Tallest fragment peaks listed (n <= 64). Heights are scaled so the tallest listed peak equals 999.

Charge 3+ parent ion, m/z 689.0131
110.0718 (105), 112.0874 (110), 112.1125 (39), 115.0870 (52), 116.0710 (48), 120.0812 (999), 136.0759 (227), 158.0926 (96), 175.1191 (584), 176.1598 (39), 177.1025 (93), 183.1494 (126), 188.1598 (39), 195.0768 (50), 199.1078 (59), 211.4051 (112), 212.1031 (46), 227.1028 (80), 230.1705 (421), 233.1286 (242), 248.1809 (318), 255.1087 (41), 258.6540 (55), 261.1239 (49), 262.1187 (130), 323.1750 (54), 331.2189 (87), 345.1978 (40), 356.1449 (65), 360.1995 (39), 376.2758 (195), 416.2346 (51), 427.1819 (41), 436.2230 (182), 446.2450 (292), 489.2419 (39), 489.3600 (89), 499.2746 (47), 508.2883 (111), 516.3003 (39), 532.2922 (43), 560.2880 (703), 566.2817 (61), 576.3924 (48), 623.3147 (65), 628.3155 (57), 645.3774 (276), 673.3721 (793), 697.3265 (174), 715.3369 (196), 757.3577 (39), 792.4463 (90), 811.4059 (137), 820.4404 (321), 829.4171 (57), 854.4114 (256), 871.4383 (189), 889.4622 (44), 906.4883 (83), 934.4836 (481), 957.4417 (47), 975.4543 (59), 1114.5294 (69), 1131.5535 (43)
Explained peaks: {"y1 +R": 175.1191, "y4 +ANR": 516.3003, "y4^2": 258.6540, "y5^2 +E": 323.1750, "y7 +PE": 871.4383, "y7^2": 436.2230, "y9 +PY": 1131.5535, "y9^2": 566.2817, "b1 +[TMT6plex]-T": 331.2189, "b2 +D": 446.2450, "b3 +N": 560.2880, "b4 +L": 673.3721, "b5 +F": 820.4404, "b6 +N": 934.4836, "y1-17": 158.0926, "y4-17": 499.2746, "y5-17": 628.3155, "y6-17": 757.3577, "y7-17": 854.4114, "y9-17": 1114.5294, "a3": 532.2922, "a4": 645.3774, "a5": 792.4463, "a6": 906.4883, "internal PE-28": 199.1078, "internal NP": 212.1031, "internal PE": 227.1028, "internal PY-28": 233.1286, "internal PY": 261.1239, "internal FN": 262.1187, "internal PEE": 356.1449, "internal PEEA": 427.1819, "internal NLFN": 489.2419, "internal PEEANR": 697.3265, "R-17 immonium": 112.0874, "F immonium": 120.0812, "Y immonium": 136.0759, "cleaved tag": 230.1705}
Suggested sequence: [TMT6plex]-TDNLFNPYPEEANRR - very strong, 99%
PTMs: a TMT 6/10/11-plex tag on the N-terminus
Mass error: -2.6 ppm
Explained intensity: 77%
Protein: UDP-N-acetylglucosamine 2-epimerase (non-hydrolyzing) (Synpcc7942_0552, Q31QT5)
Protein positions: 127-141
Species: Synechococcus elongatus
Residues the ladder does not order: P7-Y8, P9-E10, A12-R14

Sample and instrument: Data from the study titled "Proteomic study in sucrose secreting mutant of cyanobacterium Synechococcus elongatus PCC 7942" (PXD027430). The sample was prepared from Synechococcus elongatus PCC 7942 = FACHB-805. The sample: strain: PCC 7942. Digestion enzyme: trypsin. The peptides were measured on Q Exactive HF.